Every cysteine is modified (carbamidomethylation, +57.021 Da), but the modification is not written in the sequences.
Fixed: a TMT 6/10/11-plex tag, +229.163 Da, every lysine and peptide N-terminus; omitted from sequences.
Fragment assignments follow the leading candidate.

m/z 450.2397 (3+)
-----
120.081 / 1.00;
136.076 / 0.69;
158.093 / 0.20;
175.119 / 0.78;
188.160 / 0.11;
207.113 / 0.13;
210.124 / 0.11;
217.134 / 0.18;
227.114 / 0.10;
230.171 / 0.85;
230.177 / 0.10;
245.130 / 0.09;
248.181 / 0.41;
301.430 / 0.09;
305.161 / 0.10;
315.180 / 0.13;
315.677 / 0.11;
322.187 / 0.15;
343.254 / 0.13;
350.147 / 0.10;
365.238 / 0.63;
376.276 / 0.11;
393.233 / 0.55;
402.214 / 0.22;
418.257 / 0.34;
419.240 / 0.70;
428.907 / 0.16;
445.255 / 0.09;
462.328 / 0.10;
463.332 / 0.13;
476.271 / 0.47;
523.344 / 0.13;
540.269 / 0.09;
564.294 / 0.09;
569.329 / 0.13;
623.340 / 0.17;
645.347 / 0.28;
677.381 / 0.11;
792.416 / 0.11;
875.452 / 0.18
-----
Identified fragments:
175.119  y1+
322.187  y2+
419.240  y3+
210.124  y3++
393.233  b1+
540.269  b2+
158.093  y1-NH3+
305.161  y2-NH3+
402.214  y3-NH3+
645.347  y5-NH3+
792.416  y6-NH3+
476.271  b2-CH4SO+
623.340  b3-CH4SO+
365.238  a1+
428.907  p-CH4SO+++
217.134  PF-CO internal
245.130  PF internal
120.081  immonium F
136.076  immonium Y
230.171  cleaved tag
Interpretation: YM[Oxidation]FSRPFR (99%)
Modifications: oxidation on M2 | Molecular formula: C60[13C]4H94N15[15N]O14S | Precursor mass error: +0.9 ppm | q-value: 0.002 | Source protein: Large ribosomal subunit protein eL21 (Rpl21, O09167) | Position in protein: 13-20 | Neutral mass: 1347.697 Da

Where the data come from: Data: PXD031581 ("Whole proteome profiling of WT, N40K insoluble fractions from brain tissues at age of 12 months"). Sample: Mus musculus. Recorded for this sample: run type: fraction series; material: hippocampus; time: 12 months of age; extract: RIPA-insoluble fraction (8 M urea, 2% SDS); tmt mix: wild type and N40K transgenic; fraction: 35. The sample was digested using trypsin. Acquisition: HCD on Q Exactive HF.